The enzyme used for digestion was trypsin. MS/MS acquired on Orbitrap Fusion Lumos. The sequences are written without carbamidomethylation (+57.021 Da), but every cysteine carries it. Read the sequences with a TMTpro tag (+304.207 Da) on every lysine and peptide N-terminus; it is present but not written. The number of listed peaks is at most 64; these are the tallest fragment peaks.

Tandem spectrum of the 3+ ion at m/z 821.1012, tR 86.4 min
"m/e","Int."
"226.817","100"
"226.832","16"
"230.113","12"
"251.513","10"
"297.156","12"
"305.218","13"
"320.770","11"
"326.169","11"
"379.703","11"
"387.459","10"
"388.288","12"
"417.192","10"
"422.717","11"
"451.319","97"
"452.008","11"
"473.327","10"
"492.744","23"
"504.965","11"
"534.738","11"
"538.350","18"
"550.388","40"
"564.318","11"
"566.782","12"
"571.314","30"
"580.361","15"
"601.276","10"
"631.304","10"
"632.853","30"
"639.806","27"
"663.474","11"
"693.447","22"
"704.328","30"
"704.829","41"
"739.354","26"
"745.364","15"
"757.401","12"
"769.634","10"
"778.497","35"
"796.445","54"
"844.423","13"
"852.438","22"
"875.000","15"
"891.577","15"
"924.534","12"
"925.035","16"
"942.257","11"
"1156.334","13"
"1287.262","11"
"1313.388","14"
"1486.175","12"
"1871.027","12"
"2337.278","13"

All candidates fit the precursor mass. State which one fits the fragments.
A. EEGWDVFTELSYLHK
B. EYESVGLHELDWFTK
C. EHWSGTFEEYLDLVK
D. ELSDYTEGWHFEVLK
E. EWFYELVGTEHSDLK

Chosen: C (EHWSGTFEEYLDLVK). Series b and y, matched ions: 1 for A, 1 for B, 11 for C, 2 for D and 1 for E.

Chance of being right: 99%
Explained peaks: y1 = 451.319 | b9++ isotope = 704.829 | y2 = 550.388 | y4 = 778.497 | b2 = 571.314 | b9++ = 704.328 | b8++ = 639.806 | b6-H2O++ = 492.744 | y5 = 891.577 | b4 = 844.423 | b3 = 757.401 | b4++ = 422.717 | y3 = 663.474